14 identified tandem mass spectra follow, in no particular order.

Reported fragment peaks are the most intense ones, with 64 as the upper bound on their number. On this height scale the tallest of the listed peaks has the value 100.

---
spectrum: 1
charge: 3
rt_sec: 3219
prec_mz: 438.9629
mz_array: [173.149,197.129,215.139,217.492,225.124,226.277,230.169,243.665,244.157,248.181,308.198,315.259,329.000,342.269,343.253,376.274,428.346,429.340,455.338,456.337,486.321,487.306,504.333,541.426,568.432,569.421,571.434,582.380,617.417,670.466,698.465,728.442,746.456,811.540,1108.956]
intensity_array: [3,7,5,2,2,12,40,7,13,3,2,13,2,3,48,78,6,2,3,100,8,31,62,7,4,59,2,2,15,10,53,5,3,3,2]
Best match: [+229.1629]-ILLEIGAK[+229.1629] - very strong
Share of listed intensity explained: 90%; Bonds covered: 6 of 7; Taxon: Homo sapiens
Marked peaks: 230.169 [intact tag]; 244.157 [y3-NH3²⁺]; 315.259 [a1]; 343.253 [b1]; 376.274 [y1]; 428.346 [a2]; 456.337 [b2]; 486.321 [y3-H2O]; 487.306 [y3-NH3]; 504.333 [y3]; 541.426 [a3]; 569.421 [b3]; 617.417 [y4]; 670.466 [a4]; 698.465 [b4]; 728.442 [y5-H2O]; 746.456 [y5]; 811.540 [b5]

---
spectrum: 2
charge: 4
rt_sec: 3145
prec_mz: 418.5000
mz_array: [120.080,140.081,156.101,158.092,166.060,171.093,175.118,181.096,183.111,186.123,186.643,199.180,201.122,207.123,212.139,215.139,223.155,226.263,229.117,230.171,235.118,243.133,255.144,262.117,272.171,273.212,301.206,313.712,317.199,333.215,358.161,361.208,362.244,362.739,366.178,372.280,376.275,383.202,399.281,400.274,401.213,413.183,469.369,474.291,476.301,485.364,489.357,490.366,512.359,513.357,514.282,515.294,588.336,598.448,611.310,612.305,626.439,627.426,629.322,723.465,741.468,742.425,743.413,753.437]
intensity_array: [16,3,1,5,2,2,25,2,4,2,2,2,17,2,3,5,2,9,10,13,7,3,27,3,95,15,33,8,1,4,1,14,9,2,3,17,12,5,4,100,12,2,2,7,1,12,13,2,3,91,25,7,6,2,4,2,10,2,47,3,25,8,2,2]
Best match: [+229.1629]-MLNFNVPHIK[+229.1629] - strong
Share of listed intensity explained: 13%; Bonds covered: 7 of 9; Taxon: Homo sapiens
Marked peaks: 120.080 [imm F]; 230.171 [intact tag]; 313.712 [y3²⁺]; 333.215 [a1]; 361.208 [b1]; 362.244 [y4²⁺]; 376.275 [y1]; 474.291 [b2]; 489.357 [y2]; 588.336 [b3]; 723.465 [y4]

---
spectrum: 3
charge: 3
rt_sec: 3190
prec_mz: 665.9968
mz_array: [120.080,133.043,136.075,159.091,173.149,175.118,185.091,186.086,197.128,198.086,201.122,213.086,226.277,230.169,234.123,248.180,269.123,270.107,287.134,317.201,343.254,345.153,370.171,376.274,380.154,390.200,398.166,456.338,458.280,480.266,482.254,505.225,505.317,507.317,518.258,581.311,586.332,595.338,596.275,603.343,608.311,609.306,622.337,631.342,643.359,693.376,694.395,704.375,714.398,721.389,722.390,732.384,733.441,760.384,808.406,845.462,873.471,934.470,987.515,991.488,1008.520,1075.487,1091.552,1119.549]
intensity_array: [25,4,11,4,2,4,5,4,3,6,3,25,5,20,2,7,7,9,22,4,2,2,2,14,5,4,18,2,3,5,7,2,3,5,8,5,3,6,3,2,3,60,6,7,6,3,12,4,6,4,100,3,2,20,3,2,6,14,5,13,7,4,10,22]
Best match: [+229.1629]-DLQGAMDDLDADMK[+229.1629] - strong
Share of listed intensity explained: 13%; Bonds covered: 10 of 13; Taxon: Homo sapiens
Marked peaks: 230.169 [intact tag]; 317.201 [a1]; 376.274 [y1]; 458.280 [b2]; 507.317 [y2]; 586.332 [b3]; 622.337 [y3]; 643.359 [b4]; 693.376 [y4]; 714.398 [b5]; 808.406 [y5]; 1075.487 [b8]

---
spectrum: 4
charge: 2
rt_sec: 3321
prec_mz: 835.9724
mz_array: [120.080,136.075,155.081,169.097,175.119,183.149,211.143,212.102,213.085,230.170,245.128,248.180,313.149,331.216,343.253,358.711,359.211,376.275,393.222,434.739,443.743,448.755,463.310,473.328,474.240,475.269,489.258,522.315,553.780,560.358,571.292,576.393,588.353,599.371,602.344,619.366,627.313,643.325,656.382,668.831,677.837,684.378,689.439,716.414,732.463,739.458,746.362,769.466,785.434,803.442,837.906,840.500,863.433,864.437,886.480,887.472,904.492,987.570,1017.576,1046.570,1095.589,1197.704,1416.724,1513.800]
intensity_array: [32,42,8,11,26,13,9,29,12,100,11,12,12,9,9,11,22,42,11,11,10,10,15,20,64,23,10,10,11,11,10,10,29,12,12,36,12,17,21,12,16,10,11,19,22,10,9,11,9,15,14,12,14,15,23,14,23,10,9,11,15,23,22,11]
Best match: [+229.1629]-EDPIFTYLSK[+229.1629] - very strong
Share of listed intensity explained: 38%; Bonds covered: 9 of 9; Taxon: Homo sapiens
Marked peaks: 120.080 [imm F]; 136.075 [imm Y]; 230.170 [intact tag]; 331.216 [a1]; 359.211 [b1]; 376.275 [y1]; 463.310 [y2]; 474.240 [b2]; 571.292 [b3]; 576.393 [y3]; 656.382 [a4]; 684.378 [b4]; 739.458 [y4]; 840.500 [y5]; 987.570 [y6]; 1197.704 [y8]

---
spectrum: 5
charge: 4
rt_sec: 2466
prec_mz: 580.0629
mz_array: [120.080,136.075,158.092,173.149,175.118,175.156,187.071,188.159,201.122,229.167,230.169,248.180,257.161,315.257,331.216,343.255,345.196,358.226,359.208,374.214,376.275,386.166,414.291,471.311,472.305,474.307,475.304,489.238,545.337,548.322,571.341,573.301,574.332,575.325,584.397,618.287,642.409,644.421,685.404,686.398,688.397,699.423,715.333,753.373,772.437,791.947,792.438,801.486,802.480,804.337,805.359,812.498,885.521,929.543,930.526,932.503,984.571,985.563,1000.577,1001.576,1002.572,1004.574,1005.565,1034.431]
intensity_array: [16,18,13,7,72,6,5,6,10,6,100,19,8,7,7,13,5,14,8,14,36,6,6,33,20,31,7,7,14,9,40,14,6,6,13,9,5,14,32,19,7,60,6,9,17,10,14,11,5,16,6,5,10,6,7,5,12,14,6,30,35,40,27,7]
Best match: [+229.1629]-LAGLDINK[+229.1629]TEGEEDAQR - very strong
Share of listed intensity explained: 37%; Bonds covered: 12 of 16; Taxon: Homo sapiens
Marked peaks: 158.092 [y1-NH3]; 175.118 [y1]; 230.169 [intact tag]; 315.257 [a1]; 343.255 [b1]; 374.214 [y3]; 414.291 [b2]; 471.311 [b3]; 489.238 [y4]; 584.397 [b4]; 618.287 [y5]; 642.409 [b8²⁺]; 699.423 [b5]; 753.373 [y11²⁺]; 804.337 [y7]; 812.498 [b6]; 1034.431 [y9]

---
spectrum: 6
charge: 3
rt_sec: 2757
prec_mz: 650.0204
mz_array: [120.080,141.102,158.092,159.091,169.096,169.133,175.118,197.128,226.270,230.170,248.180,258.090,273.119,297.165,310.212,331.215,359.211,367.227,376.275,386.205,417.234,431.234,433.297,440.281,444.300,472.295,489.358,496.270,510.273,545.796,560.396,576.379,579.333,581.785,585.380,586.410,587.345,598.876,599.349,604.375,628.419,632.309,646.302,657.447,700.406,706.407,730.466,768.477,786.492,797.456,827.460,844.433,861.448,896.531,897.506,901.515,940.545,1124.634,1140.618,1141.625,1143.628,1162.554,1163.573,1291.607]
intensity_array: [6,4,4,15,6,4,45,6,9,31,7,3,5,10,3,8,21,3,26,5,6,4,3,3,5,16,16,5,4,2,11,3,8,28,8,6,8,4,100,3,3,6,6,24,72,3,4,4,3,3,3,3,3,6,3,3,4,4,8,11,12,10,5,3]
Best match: [+229.1629]-RAFPC[+57.0215]WDEPAIK[+229.1629] - very strong
Share of listed intensity explained: 32%; Bonds covered: 8 of 11; Taxon: Homo sapiens
Marked peaks: 120.080 [imm F]; 159.091 [imm W]; 230.170 [intact tag]; 376.275 [y1]; 431.234 [b5²⁺]; 440.281 [b2-NH3]; 489.358 [y2]; 560.396 [y3]; 576.379 [a3]; 581.785 [b7²⁺]; 587.345 [b3-NH3]; 604.375 [b3]; 646.302 [b8²⁺]; 657.447 [y4]; 768.477 [y5-H2O]; 786.492 [y5]; 844.433 [b5-NH3]; 901.515 [y6]; 1162.554 [b7]; 1291.607 [b8]

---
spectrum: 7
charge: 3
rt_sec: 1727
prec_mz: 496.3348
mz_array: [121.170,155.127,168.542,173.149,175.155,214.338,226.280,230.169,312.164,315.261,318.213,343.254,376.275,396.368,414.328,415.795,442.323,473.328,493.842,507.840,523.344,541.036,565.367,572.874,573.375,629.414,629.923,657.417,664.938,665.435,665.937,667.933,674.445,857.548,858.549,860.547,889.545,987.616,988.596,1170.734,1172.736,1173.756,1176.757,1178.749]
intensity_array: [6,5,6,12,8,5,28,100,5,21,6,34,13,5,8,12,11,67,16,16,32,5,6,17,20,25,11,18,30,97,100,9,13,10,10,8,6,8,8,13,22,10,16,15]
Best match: [+229.1629]-LVSQK[+229.1629]PK[+229.1629] - very strong
Share of listed intensity explained: 44%; Bonds covered: 5 of 6; Taxon: Homo sapiens
Marked peaks: 230.169 [intact tag]; 315.261 [a1]; 343.254 [b1]; 376.275 [y1]; 414.328 [a2]; 415.795 [y3²⁺]; 442.323 [b2]; 473.328 [y2]; 507.840 [b5²⁺]; 523.344 [y5²⁺]; 572.874 [y6²⁺]; 573.375 [y6²⁺+i]; 629.414 [a4]; 657.417 [b4]

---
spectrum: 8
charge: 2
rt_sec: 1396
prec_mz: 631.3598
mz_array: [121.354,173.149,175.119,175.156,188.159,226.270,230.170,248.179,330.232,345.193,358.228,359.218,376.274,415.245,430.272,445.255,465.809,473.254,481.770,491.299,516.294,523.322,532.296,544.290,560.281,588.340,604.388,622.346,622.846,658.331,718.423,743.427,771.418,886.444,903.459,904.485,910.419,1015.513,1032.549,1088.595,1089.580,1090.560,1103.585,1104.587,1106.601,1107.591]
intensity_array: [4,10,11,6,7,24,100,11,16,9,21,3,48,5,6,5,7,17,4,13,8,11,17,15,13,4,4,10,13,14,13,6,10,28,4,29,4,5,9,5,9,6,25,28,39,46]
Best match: [+229.1629]-QGENIDK[+229.1629] - very strong
Share of listed intensity explained: 50%; Bonds covered: 6 of 6; Taxon: Homo sapiens
Marked peaks: 230.170 [intact tag]; 330.232 [a1]; 358.228 [b1]; 376.274 [y1]; 415.245 [b2]; 491.299 [y2]; 516.294 [a3]; 544.290 [b3]; 604.388 [y3]; 622.346 [prec-H2O²⁺]; 622.846 [prec-NH3²⁺]; 658.331 [b4]; 718.423 [y4]; 771.418 [b5]; 886.444 [b6]; 904.485 [y6]

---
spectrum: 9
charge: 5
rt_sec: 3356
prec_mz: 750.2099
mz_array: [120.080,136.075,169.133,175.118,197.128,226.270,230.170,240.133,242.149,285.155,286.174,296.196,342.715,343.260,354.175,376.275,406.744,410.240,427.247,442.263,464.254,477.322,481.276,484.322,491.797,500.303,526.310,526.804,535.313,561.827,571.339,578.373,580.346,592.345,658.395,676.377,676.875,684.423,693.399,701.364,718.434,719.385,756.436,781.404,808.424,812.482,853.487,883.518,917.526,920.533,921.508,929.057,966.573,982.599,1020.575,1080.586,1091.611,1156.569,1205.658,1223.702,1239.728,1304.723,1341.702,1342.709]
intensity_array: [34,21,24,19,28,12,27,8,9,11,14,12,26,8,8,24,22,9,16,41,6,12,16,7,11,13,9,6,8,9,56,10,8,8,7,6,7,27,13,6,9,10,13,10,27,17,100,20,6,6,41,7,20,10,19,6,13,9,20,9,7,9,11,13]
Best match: [+229.1629]-AQAALQAVSAVQSGSLALSGGPSNEGTVLPGQSPVLR - strong
Share of listed intensity explained: 35%; Bonds covered: 13 of 36; Taxon: Homo sapiens
Marked peaks: 175.118 [y1]; 230.170 [intact tag]; 427.247 [y8²⁺]; 484.322 [y4]; 500.303 [b3]; 571.339 [b4]; 676.875 [y13²⁺]; 684.423 [b5]; 756.436 [y7]; 812.482 [b6]; 853.487 [y8]; 883.518 [b7]; 966.573 [y9]; 1223.702 [y12]; 1239.728 [b11]

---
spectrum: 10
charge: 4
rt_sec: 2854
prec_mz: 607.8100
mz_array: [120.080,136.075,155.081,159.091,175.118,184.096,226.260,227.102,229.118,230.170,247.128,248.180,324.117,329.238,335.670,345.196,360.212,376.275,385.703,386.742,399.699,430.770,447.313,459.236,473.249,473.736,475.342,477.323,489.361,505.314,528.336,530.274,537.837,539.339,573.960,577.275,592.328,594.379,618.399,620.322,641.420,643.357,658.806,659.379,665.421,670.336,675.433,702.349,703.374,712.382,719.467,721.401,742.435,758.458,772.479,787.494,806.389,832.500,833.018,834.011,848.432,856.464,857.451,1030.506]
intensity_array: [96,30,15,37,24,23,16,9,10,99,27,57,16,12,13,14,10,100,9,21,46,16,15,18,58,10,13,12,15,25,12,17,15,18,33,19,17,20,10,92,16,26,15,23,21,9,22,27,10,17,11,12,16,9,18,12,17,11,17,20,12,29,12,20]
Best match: [+229.1629]-DQFLDTLQAHGHDVNSFVR - strong
Share of listed intensity explained: 25%; Bonds covered: 6 of 18; Taxon: Homo sapiens
Marked peaks: 120.080 [imm F]; 175.118 [y1]; 230.170 [intact tag]; 345.196 [b1]; 592.328 [a3]; 620.322 [b3]; 721.401 [y6]; 848.432 [b5]; 1030.506 [y9]

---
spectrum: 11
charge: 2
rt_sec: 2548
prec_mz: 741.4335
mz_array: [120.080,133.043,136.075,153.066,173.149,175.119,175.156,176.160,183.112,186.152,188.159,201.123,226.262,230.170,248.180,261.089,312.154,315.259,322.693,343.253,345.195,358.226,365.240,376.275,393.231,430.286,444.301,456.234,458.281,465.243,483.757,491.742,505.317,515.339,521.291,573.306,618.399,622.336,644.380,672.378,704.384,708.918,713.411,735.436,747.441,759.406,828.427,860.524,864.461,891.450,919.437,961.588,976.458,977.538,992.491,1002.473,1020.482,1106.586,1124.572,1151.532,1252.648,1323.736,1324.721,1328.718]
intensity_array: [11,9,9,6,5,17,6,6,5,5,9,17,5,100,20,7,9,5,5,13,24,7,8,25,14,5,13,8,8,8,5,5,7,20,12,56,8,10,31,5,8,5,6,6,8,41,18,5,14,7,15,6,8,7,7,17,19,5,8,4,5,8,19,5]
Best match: [+229.1629]-YQTLELEK[+229.1629] - very strong
Share of listed intensity explained: 29%; Bonds covered: 7 of 7
Marked peaks: 136.075 [imm Y]; 230.170 [intact tag]; 365.240 [a1]; 376.275 [y1]; 393.231 [b1]; 505.317 [y2]; 521.291 [b2]; 618.399 [y3]; 622.336 [b3]; 747.441 [y4]; 860.524 [y5]; 864.461 [b5]; 977.538 [b6]; 1106.586 [b7]

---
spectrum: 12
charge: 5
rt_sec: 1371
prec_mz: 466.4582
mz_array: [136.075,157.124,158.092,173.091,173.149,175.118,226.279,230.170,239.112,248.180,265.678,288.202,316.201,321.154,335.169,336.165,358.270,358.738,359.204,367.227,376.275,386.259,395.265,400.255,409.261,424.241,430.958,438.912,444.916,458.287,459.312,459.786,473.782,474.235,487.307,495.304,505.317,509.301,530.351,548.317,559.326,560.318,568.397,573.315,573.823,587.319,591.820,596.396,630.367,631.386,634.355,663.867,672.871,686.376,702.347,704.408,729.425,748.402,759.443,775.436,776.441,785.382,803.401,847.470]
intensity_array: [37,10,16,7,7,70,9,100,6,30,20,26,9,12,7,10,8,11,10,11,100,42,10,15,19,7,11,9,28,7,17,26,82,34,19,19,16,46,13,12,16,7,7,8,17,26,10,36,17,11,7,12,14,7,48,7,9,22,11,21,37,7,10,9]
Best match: [+229.1629]-EK[+229.1629]TEAEPTHVNEEK[+229.1629] - very strong
Share of listed intensity explained: 39%; Bonds covered: 11 of 13; Taxon: Homo sapiens
Marked peaks: 230.170 [intact tag]; 336.165 [int(PTH)]; 358.738 [b2²⁺]; 376.275 [y1]; 400.255 [b3-H2O²⁺]; 409.261 [b3²⁺]; 424.241 [y5²⁺]; 473.782 [b4²⁺]; 487.307 [y2-H2O]; 505.317 [y2]; 509.301 [b5²⁺]; 573.823 [b6²⁺]; 591.820 [y8²⁺]; 634.355 [y3]; 663.867 [b8-H2O²⁺]; 672.871 [b8²⁺]; 748.402 [y4]; 847.470 [y5]

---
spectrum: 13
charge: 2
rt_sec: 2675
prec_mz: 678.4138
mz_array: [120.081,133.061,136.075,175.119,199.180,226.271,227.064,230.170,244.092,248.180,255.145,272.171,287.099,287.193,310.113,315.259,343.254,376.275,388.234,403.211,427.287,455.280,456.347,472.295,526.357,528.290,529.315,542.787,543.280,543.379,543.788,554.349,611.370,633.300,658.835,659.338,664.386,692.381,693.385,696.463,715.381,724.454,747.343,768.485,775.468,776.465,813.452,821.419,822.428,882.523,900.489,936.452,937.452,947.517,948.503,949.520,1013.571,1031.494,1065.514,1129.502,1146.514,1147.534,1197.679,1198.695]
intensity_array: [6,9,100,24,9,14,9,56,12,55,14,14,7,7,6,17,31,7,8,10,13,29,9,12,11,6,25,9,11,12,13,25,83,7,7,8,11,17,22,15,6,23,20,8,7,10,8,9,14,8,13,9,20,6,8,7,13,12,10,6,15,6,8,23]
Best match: [+229.1629]-LISPQNLSVR - strong
Share of listed intensity explained: 17%; Bonds covered: 6 of 9; Taxon: Homo sapiens
Marked peaks: 175.119 [y1]; 230.170 [intact tag]; 315.259 [a1]; 343.254 [b1]; 768.485 [b5]; 813.452 [y7]; 882.523 [b6]; 900.489 [y8]; 1013.571 [y9]

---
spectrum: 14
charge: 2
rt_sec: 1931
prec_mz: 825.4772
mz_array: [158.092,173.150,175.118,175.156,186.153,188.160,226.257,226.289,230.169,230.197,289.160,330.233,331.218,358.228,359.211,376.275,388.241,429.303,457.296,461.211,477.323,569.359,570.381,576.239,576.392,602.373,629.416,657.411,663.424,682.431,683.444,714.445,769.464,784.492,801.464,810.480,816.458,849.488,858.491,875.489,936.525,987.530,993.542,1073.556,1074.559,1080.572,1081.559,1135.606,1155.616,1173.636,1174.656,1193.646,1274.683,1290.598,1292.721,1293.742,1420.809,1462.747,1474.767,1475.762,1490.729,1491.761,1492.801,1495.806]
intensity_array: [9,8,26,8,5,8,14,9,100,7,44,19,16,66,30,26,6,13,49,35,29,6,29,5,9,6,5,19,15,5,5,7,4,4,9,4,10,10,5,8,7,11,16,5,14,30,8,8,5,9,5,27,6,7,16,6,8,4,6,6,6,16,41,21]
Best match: [+229.1629]-QVLSGSGESVTK[+229.1629] - very strong
Share of listed intensity explained: 57%; Bonds covered: 11 of 11; Taxon: Homo sapiens
Marked peaks: 230.169 [intact tag]; 330.233 [a1]; 358.228 [b1]; 376.275 [y1]; 429.303 [a2]; 457.296 [b2]; 477.323 [y2]; 570.381 [b3]; 576.392 [y3]; 629.416 [a4]; 657.411 [b4]; 663.424 [y4]; 714.445 [b5]; 801.464 [b6]; 816.458 [prec-H2O²⁺]; 849.488 [y6]; 858.491 [b7]; 936.525 [y7]; 987.530 [b8]; 993.542 [y8]; 1074.559 [b9]; 1080.572 [y9]; 1155.616 [b10-H2O]; 1173.636 [b10]; 1193.646 [y10]; 1274.683 [b11]; 1292.721 [y11]

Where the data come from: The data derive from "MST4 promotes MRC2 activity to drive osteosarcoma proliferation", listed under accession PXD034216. Organism: Homo sapiens. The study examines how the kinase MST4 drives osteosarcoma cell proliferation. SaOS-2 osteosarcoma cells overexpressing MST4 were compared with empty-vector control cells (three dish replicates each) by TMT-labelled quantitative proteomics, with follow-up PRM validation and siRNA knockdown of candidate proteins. Experimental condition: strain: SaOS-2; material: osteosarcoma cells; tmt mix: MST4 overexpression and empty vector control, three replicates each. Peptides were generated by digestion with trypsin. Mass spectrometer Orbitrap Fusion, fragmentation HCD.